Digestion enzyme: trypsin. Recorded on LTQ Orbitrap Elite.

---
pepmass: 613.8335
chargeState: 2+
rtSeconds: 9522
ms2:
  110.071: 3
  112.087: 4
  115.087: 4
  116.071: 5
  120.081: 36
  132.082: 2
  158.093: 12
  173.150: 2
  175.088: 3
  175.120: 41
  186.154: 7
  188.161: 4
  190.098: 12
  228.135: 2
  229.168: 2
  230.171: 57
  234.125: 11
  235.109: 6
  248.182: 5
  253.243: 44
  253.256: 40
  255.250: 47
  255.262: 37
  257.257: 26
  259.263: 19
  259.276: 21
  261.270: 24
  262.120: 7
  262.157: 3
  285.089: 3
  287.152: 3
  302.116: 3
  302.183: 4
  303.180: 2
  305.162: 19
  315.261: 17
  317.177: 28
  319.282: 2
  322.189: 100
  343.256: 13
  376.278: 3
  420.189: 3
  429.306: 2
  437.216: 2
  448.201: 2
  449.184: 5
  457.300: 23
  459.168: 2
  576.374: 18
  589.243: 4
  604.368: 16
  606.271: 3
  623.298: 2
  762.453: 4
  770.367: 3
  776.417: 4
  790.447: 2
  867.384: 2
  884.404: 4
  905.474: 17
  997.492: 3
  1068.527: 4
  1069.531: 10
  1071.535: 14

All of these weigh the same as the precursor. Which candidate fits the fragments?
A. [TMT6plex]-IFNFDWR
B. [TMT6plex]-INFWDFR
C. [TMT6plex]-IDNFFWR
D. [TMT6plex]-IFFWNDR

B, peptide [TMT6plex]-INFWDFR. Per candidate, the matched b and y ions number 5 for A, 11 for B, 3 for C and 3 for D.

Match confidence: near certain
Interpreted peaks: 322.189 y2, 230.171 tag ion, 175.120 y1, 120.081 imm F, 457.300 b2, 305.162 y2-NH3, 576.374 a3, 315.261 a1, 905.474 b5, 604.368 b3, 343.256 b1, 158.093 y1-NH3, 234.125 int(NF-CO), 262.120 int(NF), 449.184 int(FWD), 112.087 imm R-NH3, 884.404 y6, 762.453 a4, 770.367 y5, 606.271 y4-NH3, 302.116 int(WD), 420.189 y3-NH3, 790.447 b4, 867.384 y6-NH3, 429.306 a2, 437.216 y3, 623.298 y4, 448.201 int(NFW)